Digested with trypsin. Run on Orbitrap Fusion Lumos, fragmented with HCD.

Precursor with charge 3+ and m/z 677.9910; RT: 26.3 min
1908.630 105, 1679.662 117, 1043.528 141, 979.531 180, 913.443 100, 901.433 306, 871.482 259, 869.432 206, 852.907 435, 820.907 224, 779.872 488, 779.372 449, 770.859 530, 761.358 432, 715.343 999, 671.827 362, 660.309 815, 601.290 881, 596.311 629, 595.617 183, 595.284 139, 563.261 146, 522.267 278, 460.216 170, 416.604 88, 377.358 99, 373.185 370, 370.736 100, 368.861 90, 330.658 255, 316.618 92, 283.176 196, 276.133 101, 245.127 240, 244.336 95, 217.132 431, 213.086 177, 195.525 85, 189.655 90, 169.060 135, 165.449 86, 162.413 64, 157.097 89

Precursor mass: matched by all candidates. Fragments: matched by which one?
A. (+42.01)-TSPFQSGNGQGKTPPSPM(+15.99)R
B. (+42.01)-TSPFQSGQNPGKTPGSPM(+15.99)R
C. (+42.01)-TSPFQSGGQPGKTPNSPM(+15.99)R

Answer: B

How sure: near certain, 99%
Peaks accounted for: 213.086 b2-H2O+ | 217.132 internal-PF-CO | 245.127 internal-PF | 276.133 internal-FQ | 283.176 internal-PGK | 330.658 y6++ | 373.185 internal-PFQ | 460.216 internal-SPFQ | 522.267 y10++ | 563.261 y5+ | 596.311 y6-CH4SO+ | 601.290 y17+++ | 660.309 y6+ | 671.827 y13++ | 715.343 y14++ | 761.358 y7+ | 770.859 y15-NH3++ | 779.372 y15++ | 779.872 y15++ 13C | 820.907 y16-CH4SO++ | 852.907 y16++ | 869.432 y17-CH4SO++ | 901.433 y17++ | 979.531 y10-CH4SO+ | 1043.528 y10+